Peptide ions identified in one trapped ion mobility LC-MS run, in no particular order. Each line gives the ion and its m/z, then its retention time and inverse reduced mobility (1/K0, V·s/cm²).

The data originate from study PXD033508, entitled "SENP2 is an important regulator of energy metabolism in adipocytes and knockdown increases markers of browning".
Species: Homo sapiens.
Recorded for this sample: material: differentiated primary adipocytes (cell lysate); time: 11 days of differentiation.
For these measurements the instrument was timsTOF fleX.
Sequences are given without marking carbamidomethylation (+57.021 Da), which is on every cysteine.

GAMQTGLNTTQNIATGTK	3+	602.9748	22.2	0.823
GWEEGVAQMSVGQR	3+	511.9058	34.7	0.790
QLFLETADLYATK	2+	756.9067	52.0	1.010
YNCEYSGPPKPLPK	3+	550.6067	11.5	0.861
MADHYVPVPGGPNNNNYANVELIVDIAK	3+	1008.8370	63.4	0.997
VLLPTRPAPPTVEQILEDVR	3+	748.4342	69.6	0.878
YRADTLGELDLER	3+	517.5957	32.7	0.778
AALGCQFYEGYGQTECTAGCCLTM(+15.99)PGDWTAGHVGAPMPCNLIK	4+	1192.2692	60.2	1.268
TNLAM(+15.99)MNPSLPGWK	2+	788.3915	44.7	1.002
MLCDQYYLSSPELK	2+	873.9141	41.7	1.068
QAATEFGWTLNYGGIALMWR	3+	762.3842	80.0	0.988
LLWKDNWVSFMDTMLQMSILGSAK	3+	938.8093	81.0	0.998
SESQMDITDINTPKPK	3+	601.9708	20.1	0.847
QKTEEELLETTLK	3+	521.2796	32.4	0.795
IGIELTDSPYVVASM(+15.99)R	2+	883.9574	47.5	1.095
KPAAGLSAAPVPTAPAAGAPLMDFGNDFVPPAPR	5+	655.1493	62.7	0.952
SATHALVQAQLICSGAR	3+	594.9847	25.2	0.857
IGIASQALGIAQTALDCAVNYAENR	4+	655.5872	80.9	0.890
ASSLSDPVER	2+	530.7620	7.4	0.831
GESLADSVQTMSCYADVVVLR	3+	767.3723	74.7	0.965
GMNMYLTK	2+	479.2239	22.1	0.774
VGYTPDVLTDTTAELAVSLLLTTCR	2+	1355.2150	81.0	1.363
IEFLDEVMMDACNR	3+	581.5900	67.6	0.828
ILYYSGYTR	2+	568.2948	25.4	0.888
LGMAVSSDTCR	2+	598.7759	9.8	0.898
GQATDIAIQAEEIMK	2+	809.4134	51.2	1.031
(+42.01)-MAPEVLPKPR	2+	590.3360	29.3	0.930
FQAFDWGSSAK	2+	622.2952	40.9	0.896
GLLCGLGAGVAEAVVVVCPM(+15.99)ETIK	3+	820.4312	76.9	1.069
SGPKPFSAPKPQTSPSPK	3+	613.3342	6.6	0.904
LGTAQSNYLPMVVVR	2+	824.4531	48.7	1.016
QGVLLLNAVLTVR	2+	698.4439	72.4	1.005
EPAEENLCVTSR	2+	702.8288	11.5	0.932
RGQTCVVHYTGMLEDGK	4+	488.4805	19.7	0.761
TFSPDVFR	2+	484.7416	34.1	0.809
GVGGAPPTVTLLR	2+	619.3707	34.5	0.902
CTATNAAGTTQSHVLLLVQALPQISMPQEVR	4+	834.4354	74.3	1.040
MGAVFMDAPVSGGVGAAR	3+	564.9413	40.9	0.835
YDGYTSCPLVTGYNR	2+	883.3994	31.3	1.058
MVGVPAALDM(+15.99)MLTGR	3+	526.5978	74.1	0.844
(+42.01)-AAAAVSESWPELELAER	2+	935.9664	71.7	1.156
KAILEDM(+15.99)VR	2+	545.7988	7.0	0.854
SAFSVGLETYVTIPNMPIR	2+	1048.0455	74.0	1.154
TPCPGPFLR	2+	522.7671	25.4	0.811
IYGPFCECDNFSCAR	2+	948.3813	40.4	1.095
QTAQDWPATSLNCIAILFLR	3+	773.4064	80.6	0.964
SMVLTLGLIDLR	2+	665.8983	76.1	0.947
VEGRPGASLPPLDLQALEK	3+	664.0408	48.5	0.837
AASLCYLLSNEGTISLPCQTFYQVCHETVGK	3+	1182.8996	72.8	1.120
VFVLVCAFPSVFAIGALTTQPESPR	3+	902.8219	80.5	1.133
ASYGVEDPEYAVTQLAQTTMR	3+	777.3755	64.7	1.002
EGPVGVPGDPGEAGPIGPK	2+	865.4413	26.9	1.037
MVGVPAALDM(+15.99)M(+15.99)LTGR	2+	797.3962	47.4	1.028
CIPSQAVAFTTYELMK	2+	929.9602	63.2	1.097
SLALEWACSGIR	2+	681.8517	49.1	0.939
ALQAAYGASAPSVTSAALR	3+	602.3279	31.4	0.912